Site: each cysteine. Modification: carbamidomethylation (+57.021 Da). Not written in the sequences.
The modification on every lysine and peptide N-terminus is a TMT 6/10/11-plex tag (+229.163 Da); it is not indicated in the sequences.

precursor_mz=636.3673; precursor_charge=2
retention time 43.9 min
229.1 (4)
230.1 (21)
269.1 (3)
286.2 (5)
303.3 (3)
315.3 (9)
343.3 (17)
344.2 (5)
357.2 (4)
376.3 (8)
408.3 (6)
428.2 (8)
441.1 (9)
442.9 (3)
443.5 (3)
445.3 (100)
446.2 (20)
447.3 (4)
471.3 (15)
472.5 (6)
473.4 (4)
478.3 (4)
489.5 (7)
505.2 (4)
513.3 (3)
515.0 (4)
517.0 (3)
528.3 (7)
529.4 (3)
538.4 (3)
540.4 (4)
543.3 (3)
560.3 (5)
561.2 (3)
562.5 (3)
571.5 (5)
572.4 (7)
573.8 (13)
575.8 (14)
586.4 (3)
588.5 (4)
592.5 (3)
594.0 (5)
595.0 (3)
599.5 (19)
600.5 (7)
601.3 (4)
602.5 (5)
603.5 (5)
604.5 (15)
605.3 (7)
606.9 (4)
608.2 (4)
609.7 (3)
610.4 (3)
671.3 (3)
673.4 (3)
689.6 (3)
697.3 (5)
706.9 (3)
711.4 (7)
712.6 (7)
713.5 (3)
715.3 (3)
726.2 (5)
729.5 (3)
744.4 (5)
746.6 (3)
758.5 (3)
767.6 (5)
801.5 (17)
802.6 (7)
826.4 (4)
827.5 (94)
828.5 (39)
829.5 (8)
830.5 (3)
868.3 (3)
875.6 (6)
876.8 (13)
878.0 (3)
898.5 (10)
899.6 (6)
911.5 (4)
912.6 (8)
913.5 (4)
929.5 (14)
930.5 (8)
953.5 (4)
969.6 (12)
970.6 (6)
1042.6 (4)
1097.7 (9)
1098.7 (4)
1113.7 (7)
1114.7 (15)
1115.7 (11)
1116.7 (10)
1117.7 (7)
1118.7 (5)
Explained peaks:
y_2-17	286.2
y_2	303.3
a_1	315.3
b_1	343.3
y_4-17	428.2
y_4	445.3
y_4 iso1	446.2
b_2	471.3
b_2 iso1	472.5
b_3	528.3
b_3 iso1	529.4
y_5-17	543.3
y_5	560.3
b_4	599.5
b_4 iso1	600.5
y_6	673.4
b_5	712.6
b_5 iso1	713.5
y_7	744.4
y_8	801.5
y_8 iso1	802.6
b_6	827.5
b_6 iso1	828.5
b_7	898.5
b_7 iso1	899.6
y_9-18	911.5
y_9-17	912.6
y_9-17 iso1	913.5
y_9	929.5
y_9 iso1	930.5
b_8	969.6
b_8 iso1	970.6
b_9	1097.7
b_9 iso1	1098.7
Peptide matches:
- LQGALDAAQR, 99%
Mods: only the fixed ones | Elemental formula: C51[13C]4H95N16[15N]O17 | Error: +0.3 ppm | Intensity explained: 57% | From protein: E3 ubiquitin protein ligase (PCAL00307_LOCUS20486, A0A7S4A6B2) | Position in protein: 630-639 | Species: Pelagomonas calceolata

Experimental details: Taxon: Pelagomonas calceolata. Sample details: strain: CCMP1756; material: cells; medium: Aquil synthetic seawater; mixed conditions: iron replete, deplete and resupply at high and low light, day and night, plus pooled reference; fraction: 9. The digesting enzyme was trypsin. Peptides were fragmented with CID and the spectra were recorded on LTQ Orbitrap Velos. Fragment m/z values are accurate only to about 0.5.